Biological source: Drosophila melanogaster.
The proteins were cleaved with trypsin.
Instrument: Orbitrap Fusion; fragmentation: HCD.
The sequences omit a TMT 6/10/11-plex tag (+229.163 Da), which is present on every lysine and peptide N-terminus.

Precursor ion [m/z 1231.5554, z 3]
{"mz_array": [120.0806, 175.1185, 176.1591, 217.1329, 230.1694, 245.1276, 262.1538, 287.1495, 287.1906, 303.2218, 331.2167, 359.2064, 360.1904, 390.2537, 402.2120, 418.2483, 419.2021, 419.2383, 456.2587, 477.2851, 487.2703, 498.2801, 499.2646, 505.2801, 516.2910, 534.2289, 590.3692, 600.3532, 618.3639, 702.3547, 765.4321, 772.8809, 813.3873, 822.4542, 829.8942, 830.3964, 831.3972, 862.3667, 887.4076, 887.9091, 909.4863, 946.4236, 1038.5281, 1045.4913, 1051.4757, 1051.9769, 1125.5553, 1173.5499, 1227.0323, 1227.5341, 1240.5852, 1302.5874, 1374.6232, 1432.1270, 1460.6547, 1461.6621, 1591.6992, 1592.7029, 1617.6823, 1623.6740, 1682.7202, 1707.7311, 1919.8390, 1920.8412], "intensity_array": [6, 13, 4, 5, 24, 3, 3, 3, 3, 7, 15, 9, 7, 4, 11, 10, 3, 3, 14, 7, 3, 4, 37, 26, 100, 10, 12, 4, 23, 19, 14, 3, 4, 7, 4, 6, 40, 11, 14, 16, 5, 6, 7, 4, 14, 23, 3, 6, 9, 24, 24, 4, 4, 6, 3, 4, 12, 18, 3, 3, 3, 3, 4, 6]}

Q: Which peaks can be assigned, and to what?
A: 175.1185 = y1 +R, 419.2383 = y3 +PF, 516.2910 = y4 +P, 702.3547 = y6 +GE, 831.3972 = y7 +E, 946.4236 = y8 +D, 1045.4913 = y9 +V, 1173.5499 = y10 +Q, 1302.5874 = y11 +E, 1460.6547 = y13 +SA, 1591.6992 = y14 +M, 1919.8390 = y18, 1227.0323 = y22++, 331.2167 = b1 +T, 418.2483 = b2 +S, 505.2801 = b3 +S, 618.3639 = b4 +I, 765.4321 = b5 +F, 822.4542 = b6 +G, 909.4863 = b7 +S, 1038.5281 = b8 +E, 1125.5553 = b9 +S, 1240.5852 = b10 +D, 829.8942 = b13++ +FRD, 887.4076 = b14++ +D, 1051.4757 = b18++, 402.2120 = y3-NH3, 498.2801 = y4-H2O, 499.2646 = y4-NH3, 813.3873 = y7-H2O, 487.2703 = b3-H2O, 600.3532 = b4-H2O, 303.2218 = a1, 390.2537 = a2, 477.2851 = a3, 590.3692 = a4, 217.1329 = int(PF-CO), 245.1276 = int(PF), 419.2021 = int(DFR), 534.2289 = int(DFRD), 120.0806 = immonium F, 230.1694 = tag ion, 830.3964 = b13++ 13C, 887.9091 = b14++ 13C, 1051.9769 = b18++ 13C, 1227.5341 = y22++ 13C, 1461.6621 = y13 13C, 1592.7029 = y14 13C, 1920.8412 = y18 13C

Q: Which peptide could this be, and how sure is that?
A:
1. TSSIFGSESDFRDDAAADMSAEQVDEGEPPFR 99%

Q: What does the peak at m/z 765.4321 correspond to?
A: The peak at m/z 765.4321 is b5: the first 5 residues (TSSIF), charge 1+.

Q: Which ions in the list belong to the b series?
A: b1, b2, b3, b4, b5, b6, b7, b8, b9, b10, b13, b14 and b18.

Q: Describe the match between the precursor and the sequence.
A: The theoretical value, m/z 1231.5547, yields a relative error of +0.6 ppm.

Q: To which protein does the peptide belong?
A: Lethal(2) giant larvae protein (l(2)gl, P08111), residues 465 to 496.